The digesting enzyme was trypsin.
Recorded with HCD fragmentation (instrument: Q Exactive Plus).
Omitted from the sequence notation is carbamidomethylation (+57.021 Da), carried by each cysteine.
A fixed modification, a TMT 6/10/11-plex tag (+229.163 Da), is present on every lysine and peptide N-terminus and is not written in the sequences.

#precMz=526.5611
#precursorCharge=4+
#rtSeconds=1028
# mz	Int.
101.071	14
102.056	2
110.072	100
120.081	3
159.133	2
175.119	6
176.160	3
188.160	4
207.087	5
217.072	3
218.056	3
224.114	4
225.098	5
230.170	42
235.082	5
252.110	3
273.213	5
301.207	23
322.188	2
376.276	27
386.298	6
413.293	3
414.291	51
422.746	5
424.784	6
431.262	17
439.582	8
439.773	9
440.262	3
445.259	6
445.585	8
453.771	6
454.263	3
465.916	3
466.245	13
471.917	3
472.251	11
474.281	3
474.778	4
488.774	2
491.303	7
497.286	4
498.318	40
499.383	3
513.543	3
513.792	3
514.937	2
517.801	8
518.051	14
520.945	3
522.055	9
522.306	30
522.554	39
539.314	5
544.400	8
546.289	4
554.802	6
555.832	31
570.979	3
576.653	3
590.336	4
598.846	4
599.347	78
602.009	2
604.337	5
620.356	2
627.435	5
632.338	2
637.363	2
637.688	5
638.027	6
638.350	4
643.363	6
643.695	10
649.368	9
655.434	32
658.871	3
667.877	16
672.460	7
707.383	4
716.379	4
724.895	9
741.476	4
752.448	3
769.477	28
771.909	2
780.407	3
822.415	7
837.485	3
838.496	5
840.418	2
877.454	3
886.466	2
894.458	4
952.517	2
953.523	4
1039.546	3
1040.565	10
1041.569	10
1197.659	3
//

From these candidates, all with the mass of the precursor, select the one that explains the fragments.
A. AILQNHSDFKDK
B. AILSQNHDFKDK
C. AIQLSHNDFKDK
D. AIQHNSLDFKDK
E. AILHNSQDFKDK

Selected: A, AILQNHSDFKDK. A count of matched b and y ions gives 17 for A, 10 for B, 13 for C, 10 for D and 10 for E.

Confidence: firm, 99%
Identified fragments: [(376.276, "y1"), (491.303, "y2"), (424.784, "y3^2"), (498.318, "y4^2"), (555.832, "y5^2"), (599.347, "y6^2"), (667.877, "y7^2"), (445.585, "y7^3"), (724.895, "y8^2"), (301.207, "b1"), (414.291, "b2"), (655.434, "b4"), (769.477, "b5"), (453.771, "b6^2"), (497.286, "b7^2"), (554.802, "b8^2"), (576.653, "b11^3"), (474.281, "y2-17"), (590.336, "y6-18^2"), (658.871, "y7-18^2"), (716.379, "y8-17^2"), (780.407, "y9-17^2"), (752.448, "b5-17"), (445.259, "b6-17^2"), (488.774, "b7-17^2"), (546.289, "b8-17^2"), (273.213, "a1"), (386.298, "a2"), (499.383, "a3"), (627.435, "a4"), (741.476, "a5"), (522.055, "precursor-18^4"), (522.306, "precursor-17^4"), (207.087, "internal-HS-18"), (224.114, "internal-NH-28"), (225.098, "internal-HS"), (252.110, "internal-NH"), (620.356, "internal-DFK"), (101.071, "imm Q"), (110.072, "imm H"), (120.081, "imm F"), (230.170, "tag ion"), (522.554, "precursor-17^4 M+1")]